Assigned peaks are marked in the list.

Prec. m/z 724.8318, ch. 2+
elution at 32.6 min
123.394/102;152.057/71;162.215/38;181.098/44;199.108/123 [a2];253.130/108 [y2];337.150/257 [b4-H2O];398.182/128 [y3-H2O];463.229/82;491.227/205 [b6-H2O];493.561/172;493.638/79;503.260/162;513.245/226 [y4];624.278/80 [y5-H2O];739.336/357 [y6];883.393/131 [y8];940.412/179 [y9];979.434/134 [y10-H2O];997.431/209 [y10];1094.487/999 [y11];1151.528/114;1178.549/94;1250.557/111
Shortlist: {"EPAGPGGGSPEPYHP": "confident, 99%"}
Theoretical neutral mass: 1447.6368 Da
Explained intensity: 75%
Cleavages seen: 7 of 14
From protein: LHFPL tetraspan subfamily member 2 protein (LHFPL2, Q6ZUX7)
Residues: 45-59
Taxon: Homo sapiens
Order not fixed by the main ion series: E1-G4, G8-S9, P10-E11, P12-Y13, H14-P15

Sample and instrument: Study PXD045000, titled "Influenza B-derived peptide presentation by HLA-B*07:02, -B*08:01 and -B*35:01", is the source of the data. Organism of origin: Homo sapiens. Sample conditions: strain: C1R.B*35:01; material: B-lymphoblastoid cells; genotype: transfected with HLA-B*35:01; treatment: uninfected; extract: HLA class I peptides immunopurified with W6/32 antibody; fraction: pool 9. The analysis was done without digesting the sample with a protease. MS/MS acquired on Q Exactive.